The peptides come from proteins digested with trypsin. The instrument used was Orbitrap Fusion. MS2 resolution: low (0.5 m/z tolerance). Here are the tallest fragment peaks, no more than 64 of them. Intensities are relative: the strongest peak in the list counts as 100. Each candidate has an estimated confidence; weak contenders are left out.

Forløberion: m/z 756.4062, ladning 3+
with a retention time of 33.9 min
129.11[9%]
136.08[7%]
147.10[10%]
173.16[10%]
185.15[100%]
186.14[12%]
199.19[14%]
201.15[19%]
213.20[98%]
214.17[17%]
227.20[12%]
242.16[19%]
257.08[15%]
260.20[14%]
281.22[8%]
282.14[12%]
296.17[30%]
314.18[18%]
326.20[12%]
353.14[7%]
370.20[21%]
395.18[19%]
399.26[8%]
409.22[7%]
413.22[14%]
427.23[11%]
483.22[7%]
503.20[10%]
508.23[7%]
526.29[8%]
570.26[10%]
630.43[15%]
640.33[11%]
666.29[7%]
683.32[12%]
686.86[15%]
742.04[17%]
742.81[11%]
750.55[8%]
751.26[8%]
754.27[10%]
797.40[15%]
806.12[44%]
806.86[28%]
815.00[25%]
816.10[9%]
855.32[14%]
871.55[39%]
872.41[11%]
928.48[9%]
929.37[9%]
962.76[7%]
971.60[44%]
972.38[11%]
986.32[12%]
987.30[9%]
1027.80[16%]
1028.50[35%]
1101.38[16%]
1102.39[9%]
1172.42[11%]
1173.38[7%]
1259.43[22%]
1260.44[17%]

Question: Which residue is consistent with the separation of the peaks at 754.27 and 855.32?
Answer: The residue mass of threonine (T) is 101.05, which matches the gap of 101.05.

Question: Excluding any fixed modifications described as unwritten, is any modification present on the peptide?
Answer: Nope.

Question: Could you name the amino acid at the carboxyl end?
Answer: Lysine, symbol K.

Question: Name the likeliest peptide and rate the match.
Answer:
- VLLSLIQQISADMTNHNELK [0.99]

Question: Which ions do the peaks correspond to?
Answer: y1 147.10, y2 260.20, y4 503.20, y5 640.33, y6 754.27, y7 855.32, y8 986.32, y9 1101.38, y10 1172.42, y11 1259.43, y11++ 630.43, y12++ 686.86, y13++ 751.26, y14++ 815.00, y15++ 871.55, y17++ 971.60, y18++ 1028.50, b2 213.20, b3 326.20, b4 413.22, b5 526.29, y1-H2O 129.11, y2-H2O 242.16, b4-H2O 395.18, b5-H2O 508.23, a2 185.15, y8 iso1 987.30, y9 iso1 1102.39, y10 iso1 1173.38, y11 iso1 1260.44

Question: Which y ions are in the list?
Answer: y1, y2, y4, y5, y6, y7, y8, y9, y10, y11, y12, y13, y14, y15, y17 and y18.